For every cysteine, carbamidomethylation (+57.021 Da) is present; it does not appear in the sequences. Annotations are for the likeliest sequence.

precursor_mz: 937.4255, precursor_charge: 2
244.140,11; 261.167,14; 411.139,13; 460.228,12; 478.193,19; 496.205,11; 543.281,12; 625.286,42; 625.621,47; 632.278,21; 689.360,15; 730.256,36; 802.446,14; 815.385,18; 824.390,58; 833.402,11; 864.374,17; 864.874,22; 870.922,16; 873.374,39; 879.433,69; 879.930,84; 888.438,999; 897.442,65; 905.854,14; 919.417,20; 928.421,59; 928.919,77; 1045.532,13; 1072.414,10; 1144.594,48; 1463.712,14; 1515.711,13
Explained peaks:
y6: 689.360
y7 +I: 802.446
y9 +NE: 1045.532
y10 +V: 1144.594
y13 +FGD: 1463.712
b2 +SR: 244.140
b3 +S[Phospho]: 411.139
b6 +FGD: 730.256
b9 +VNE: 1072.414
b15++: 864.374
y4-H2O: 543.281
b4-H3PO4: 460.228
b6-H3PO4: 632.278
b15-H3PO4++: 815.385
precursor-H3PO4++: 888.438
precursor-H2O++: 928.421
precursor-NH3++: 928.919
b15++ isotope: 864.874
Rank 1: SRS[Phospho]FGDVNEIGAREEK
Confidence: more likely than not
Other possibilities: S[Phospho]RSFGDVNEIGAREEK - less likely
These differ only in where the modification sits.
Protein's organism: Arabidopsis thaliana

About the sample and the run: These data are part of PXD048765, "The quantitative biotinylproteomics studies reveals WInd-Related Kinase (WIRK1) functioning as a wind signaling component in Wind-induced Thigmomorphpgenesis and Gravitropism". The sample derives from Arabidopsis thaliana. These spectra were measured on Orbitrap Fusion Lumos.